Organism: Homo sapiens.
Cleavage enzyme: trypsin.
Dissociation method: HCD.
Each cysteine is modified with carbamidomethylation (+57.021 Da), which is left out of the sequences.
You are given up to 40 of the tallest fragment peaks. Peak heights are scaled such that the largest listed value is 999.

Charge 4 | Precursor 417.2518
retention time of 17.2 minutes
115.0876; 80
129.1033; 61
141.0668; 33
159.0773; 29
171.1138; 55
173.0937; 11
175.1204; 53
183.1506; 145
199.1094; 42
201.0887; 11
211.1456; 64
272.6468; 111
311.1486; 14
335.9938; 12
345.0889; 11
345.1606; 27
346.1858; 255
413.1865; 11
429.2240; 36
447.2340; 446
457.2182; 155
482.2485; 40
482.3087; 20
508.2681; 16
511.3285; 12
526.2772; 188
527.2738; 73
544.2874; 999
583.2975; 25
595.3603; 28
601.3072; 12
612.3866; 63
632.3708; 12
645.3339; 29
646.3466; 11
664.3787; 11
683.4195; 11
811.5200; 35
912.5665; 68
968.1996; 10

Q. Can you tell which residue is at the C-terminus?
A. That is arginine (R).

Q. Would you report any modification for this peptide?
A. Nope.

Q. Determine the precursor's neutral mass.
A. With 1.00728 as the proton mass, (m/z − 1.00728) × 4 = 1664.978 Da.

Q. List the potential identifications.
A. {"KLRVDKAPLTPTGNR": "99%"}

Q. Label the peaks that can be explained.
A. 141.0668 = internal TG-H2O; 159.0773 = internal TG; 171.1138 = internal TP-CO; 175.1204 = y1; 183.1506 = internal PL-CO; 199.1094 = internal TP; 211.1456 = internal PL; 272.6468 = y5++; 346.1858 = y3; 429.2240 = y4-H2O; 447.2340 = y4; 511.3285 = b9++; 526.2772 = y5-H2O; 544.2874 = y5; 595.3603 = b5-NH3; 612.3866 = b5; 645.3339 = y6; 811.5200 = b7

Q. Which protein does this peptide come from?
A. Transcription factor 19 (TCF19, Q9Y242), residues 254 to 268.

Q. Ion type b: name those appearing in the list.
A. b5, b7 and b9.

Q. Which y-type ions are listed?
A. y1, y3, y4, y5 and y6.